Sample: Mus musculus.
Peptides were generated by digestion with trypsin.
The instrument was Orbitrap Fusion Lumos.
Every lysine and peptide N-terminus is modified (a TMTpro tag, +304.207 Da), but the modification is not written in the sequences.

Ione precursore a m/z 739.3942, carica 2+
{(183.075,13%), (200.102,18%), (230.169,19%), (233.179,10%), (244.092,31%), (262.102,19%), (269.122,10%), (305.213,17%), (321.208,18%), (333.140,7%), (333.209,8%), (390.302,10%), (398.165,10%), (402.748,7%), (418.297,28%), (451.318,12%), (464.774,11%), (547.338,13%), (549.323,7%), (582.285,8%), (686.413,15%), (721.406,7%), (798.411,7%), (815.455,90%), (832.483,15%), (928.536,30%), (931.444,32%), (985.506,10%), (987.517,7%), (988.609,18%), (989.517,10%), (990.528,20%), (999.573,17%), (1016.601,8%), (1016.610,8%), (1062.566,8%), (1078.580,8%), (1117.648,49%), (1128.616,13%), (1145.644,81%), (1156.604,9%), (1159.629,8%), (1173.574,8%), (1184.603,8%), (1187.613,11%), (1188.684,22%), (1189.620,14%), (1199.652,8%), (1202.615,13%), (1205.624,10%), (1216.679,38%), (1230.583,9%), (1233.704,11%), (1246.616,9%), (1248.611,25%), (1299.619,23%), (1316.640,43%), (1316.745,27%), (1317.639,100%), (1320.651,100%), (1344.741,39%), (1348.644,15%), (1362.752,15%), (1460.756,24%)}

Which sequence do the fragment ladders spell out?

The precursor at m/z 739.3942, charge 2+, has a neutral mass of 1476.774 Da.

y ions read from the C-terminal end; the starting point is water plus a proton (19.018):
y2 262.102: +243.084 = a gap that fits D + Q, or E + N, or G + W (order open)
y3 333.140: +71.038 = A
y? 931.444: +598.304 = an unassigned stretch
From the end of the y ladder to the whole peptide (MH+): 546.34 = a gap that fits E + L/I, after taking off the terminal +304.21 (order open)

b series, N-terminal end first, starting from the mass of a proton (1.007):
b1 418.297: +417.290 = L/I with the terminal +304.21
b2 547.338: +129.041 = E
b4 832.483: +285.145 = a gap that fits E + R, or V + W (order open)
b6 1016.610: +184.127 = a gap that fits A + L/I (order open)
b7 1145.644: +129.034 = E
b8 1216.679: +71.035 = A
b9 1344.741: +128.062 = Q
Taking water and the last b ion from MH+ leaves 115.03 = D

Together the steps give LE[gap 285.145][gap 184.127]EAQD, with each open stretch written as its mass. Each L may be isoleucine.

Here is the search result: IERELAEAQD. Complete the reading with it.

- RE: calculated 285.144, observed 285.145
- LA: calculated 184.121, observed 184.127
The whole peptide comes to 1476.774 Da, against 1476.774 measured.

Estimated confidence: 0.99
Interpreted peaks: 244.092 is y2-H2O; 262.102 is y2; 305.213 is whole tag; 333.140 is y3; 390.302 is a1; 418.297 is b1; 464.774 is b5-NH3 2+; 547.338 is b2; 686.413 is b3-NH3; 815.455 is b4-NH3; 832.483 is b4; 928.536 is b5-NH3; 931.444 is y8; 988.609 is a6; 999.573 is b6-NH3; 1016.610 is b6; 1117.648 is a7; 1128.616 is b7-NH3; 1145.644 is b7; 1188.684 is a8; 1199.652 is b8-NH3; 1216.679 is b8; 1316.745 is a9; 1344.741 is b9